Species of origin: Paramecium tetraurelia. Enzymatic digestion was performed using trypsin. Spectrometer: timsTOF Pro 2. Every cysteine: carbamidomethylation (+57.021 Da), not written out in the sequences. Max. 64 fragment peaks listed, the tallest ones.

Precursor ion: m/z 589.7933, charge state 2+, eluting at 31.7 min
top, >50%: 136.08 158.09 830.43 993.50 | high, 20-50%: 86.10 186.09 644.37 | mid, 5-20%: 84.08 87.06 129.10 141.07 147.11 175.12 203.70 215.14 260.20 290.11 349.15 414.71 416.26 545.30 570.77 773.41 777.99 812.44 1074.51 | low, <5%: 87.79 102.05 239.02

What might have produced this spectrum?
NAYGEVEIQR - 99%

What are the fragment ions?
immonium L/I 86.10; a1 87.06; immonium E 102.05; immonium Y 136.08; a2 158.09; y1 175.12; b2 186.09; b3 349.15; y3 416.26; y4 545.30; y5 644.37; y6 773.41; y7 830.43; y8 993.50